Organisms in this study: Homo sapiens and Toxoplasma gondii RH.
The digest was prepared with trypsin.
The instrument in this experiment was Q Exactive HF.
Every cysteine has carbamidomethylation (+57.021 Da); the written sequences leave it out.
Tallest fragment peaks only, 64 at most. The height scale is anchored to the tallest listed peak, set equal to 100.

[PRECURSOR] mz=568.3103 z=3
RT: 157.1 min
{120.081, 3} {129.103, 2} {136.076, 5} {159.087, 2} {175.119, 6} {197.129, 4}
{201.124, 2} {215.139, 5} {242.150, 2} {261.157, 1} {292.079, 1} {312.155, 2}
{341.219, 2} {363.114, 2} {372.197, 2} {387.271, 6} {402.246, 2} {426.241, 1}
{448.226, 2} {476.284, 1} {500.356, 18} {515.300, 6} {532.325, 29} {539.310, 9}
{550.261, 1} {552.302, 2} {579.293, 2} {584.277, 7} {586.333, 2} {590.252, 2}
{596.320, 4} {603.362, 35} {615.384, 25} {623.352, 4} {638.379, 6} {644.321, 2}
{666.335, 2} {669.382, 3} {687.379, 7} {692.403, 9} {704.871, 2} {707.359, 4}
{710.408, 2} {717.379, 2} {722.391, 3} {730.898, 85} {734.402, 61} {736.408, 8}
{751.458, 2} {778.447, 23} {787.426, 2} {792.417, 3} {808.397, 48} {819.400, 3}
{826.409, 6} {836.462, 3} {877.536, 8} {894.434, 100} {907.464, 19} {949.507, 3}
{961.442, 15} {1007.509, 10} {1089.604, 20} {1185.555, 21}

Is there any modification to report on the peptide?
No reportable modification.

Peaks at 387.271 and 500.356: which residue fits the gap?
The separation is 113.085, consistent with leucine or isoleucine (L/I) at residue mass 113.084.

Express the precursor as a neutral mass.
The calculation (m/z − 1.00728) × 3 returns 1701.909 Da.

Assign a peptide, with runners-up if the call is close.
EISQRPDVYDLLVR
How sure: 0.99

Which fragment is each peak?
136.076  immonium Y
175.119  y_1+
201.124  internal-IS
215.139  a_2+
312.155  b_3-H2O+
372.197  internal-SQR
387.271  y_3+
500.356  y_4+
596.320  b_5-H2O+
615.384  y_5+
623.352  y_10++
687.379  y_11++
722.391  y_12-NH3++
730.898  y_12++
778.447  y_6+
808.397  b_7-H2O+
826.409  b_7+
907.464  b_8-H2O+
1089.604  y_9+
1185.555  b_10-H2O+
Probable second peptide in the scan: GAICMAPLFR (2+, m/z 568.29): b_3+ 242.150, y_4+ 532.325, y_5+ 603.362, y_6+ 734.402, y_7+ 894.434